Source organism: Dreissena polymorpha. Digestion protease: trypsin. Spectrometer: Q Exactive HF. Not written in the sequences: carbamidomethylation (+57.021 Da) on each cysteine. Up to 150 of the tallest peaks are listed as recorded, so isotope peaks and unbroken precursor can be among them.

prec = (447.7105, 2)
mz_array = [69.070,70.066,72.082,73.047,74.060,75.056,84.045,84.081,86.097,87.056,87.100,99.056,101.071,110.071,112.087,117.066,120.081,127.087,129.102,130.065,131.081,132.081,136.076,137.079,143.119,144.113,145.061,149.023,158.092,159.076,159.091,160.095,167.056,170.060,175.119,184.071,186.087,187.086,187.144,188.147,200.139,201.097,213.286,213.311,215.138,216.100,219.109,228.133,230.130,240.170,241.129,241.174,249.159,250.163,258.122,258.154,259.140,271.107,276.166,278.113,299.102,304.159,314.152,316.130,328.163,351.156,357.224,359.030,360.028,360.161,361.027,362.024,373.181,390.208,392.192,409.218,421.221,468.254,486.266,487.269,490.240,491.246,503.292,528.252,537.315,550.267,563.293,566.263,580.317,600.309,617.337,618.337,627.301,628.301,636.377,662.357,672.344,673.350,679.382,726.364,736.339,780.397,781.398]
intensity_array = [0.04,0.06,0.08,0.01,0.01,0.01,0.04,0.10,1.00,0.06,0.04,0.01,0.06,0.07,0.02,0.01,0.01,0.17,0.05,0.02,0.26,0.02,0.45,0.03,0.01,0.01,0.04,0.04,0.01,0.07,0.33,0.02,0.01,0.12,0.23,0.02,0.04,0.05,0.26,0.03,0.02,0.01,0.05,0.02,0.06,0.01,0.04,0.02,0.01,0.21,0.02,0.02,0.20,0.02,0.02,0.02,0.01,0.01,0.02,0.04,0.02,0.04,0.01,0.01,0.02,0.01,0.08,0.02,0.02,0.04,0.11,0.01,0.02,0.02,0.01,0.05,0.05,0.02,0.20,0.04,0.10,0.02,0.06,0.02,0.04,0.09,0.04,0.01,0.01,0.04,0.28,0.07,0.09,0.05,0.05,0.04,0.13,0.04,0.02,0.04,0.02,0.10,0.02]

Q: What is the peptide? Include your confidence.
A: SAWEVM(ox)R (95%)

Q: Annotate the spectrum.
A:
mz,ion
159.091,imm(W)
131.081,a2
175.119,y1
486.266,y4-64
672.344,y5-64
550.267,y4
357.224,y3-64
72.082,imm(V)
159.076,b2
421.221,y3
360.161,y5-17^2
673.350,y5-64 M+1
487.269,y4-64 M+1
84.045,imm(E-18)
258.154,y2-64
112.087,imm(R-17)
160.095,imm(W) M+1
736.339,y5
158.092,y1-17
Likely co-fragmented peptide: IYNLNTR (2+, m/z 447.25): y2 276.166, y3 390.208, y4 503.292, y5 617.337, y6 780.397